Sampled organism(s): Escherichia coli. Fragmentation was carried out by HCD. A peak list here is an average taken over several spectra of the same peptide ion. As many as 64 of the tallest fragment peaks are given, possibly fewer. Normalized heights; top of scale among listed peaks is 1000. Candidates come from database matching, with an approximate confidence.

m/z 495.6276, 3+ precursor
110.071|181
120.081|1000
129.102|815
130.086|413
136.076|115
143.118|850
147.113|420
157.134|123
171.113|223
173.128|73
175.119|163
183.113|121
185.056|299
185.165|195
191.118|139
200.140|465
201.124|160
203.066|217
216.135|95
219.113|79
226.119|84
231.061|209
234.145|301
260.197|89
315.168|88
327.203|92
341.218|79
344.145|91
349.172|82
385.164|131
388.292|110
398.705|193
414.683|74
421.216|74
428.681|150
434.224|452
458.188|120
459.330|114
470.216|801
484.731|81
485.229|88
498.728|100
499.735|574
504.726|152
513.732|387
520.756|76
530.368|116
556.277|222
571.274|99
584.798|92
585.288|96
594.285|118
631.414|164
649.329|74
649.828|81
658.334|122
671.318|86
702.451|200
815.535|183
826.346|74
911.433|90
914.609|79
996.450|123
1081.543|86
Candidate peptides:
#1 DDLNLVLATAAKLK (confidence 99%)
PTMs: none
Formula: C66H117N17O21
Monoisotopic mass: 1483.8610 Da
Backbone bonds with an ion: 12 of 13
Source protein: Aspartate carbamoyltransferase catalytic subunit (pyrB, P0A786)
Taxon: Escherichia coli
Stretches of unproven order: none
Ions assigned: y1 147.113, y2 260.197, y3 388.292, y4 459.330, y5 530.368, y6 631.414, y7 702.451, y8 815.535, y9 914.609, b2 231.061, b3 344.145, b4 458.188, b5 571.274, y1-H2O 129.102, y1-NH3 130.086, a2 203.066, internal ATAA 315.168, internal NLV 327.203, internal LNL 341.218